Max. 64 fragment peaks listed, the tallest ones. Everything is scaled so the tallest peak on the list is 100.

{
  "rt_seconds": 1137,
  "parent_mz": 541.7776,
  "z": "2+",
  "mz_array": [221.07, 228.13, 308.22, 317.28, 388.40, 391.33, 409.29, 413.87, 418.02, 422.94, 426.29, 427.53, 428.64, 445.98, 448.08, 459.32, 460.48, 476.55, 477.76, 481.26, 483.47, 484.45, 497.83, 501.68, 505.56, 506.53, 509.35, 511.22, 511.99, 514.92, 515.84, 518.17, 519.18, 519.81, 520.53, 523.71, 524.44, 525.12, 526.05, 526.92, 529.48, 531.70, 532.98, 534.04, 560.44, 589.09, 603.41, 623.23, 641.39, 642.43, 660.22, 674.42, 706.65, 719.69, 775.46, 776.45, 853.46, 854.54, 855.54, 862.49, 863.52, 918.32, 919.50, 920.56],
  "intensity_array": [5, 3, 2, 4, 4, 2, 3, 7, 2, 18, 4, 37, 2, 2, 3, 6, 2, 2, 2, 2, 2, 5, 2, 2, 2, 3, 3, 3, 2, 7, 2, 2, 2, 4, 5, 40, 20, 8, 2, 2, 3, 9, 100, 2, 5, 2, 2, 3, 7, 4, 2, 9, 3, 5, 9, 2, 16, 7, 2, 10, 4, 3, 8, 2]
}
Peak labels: 221.07 -> b2+; 308.22 -> b3+; 317.28 -> y3+; 409.29 -> b4+; 422.94 -> y9-H2O++; 459.32 -> y5+; 460.48 -> y5+ 13C; 532.98 -> parent-H2O++; 560.44 -> y6+; 674.42 -> y7+; 775.46 -> y8+; 776.45 -> y8+ 13C; 862.49 -> y9+; 863.52 -> y9+ 13C
Possible peptides:
#1 YGSTNTAAGLK - very strong
Modifications: none
Elemental formula: C46H75N13O17
Theoretical neutral mass: 1081.5404 Da
Precursor mass error: +0.2 ppm
Explained intensity: 40%
Bonds covered: 6 of 10
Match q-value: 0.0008
Measured neutral mass: 1081.541 Da
Residues whose order the peaks leave open: Y1-G2, G9-K11

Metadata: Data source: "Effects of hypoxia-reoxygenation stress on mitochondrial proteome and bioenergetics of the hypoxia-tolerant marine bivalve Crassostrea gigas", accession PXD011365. In terms of species, the sample is from Magallana gigas. Sample details: material: gill mitochondria. Peptides were generated by digestion with trypsin. Fragmentation was done with CID. Low-resolution MS/MS; allow 0.5 m/z on fragment masses.